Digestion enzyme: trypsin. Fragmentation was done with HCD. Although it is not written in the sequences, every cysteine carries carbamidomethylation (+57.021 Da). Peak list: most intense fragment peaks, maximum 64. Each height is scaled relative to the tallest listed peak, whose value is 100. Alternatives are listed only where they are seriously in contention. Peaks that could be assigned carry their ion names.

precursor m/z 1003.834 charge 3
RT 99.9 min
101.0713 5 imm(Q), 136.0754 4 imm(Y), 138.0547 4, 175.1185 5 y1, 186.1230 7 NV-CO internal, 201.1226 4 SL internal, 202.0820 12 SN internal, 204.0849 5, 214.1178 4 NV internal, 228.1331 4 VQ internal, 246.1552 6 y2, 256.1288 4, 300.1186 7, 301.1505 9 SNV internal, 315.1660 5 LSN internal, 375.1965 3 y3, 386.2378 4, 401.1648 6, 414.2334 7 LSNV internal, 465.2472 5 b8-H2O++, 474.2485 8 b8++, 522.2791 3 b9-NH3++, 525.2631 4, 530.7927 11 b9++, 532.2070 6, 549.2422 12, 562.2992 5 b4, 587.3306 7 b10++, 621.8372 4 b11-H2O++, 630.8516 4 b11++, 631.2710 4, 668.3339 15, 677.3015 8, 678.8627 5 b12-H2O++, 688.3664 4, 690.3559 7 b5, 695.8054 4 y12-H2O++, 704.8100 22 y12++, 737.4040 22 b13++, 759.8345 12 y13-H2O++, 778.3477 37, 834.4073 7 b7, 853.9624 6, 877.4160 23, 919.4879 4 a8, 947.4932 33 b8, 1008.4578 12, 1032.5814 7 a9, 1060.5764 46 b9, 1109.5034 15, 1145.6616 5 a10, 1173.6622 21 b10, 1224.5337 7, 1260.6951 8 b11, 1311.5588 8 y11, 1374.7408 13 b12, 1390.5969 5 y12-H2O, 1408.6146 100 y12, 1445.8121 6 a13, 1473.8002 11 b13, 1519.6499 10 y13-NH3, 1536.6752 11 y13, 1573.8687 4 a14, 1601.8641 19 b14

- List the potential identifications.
  YRIEQGSLILSNVQPTDTMVTQCEAR
Est. probability: 0.99
Close rivals: none

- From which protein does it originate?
  Neural cell adhesion molecule L1 (L1cam, P11627, Mus musculus), residues 381 to 406.

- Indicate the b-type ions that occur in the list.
  b4, b5, b7, b8, b9, b10, b11, b12, b13 and b14.

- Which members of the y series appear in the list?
  y1, y2, y3, y11, y12 and y13.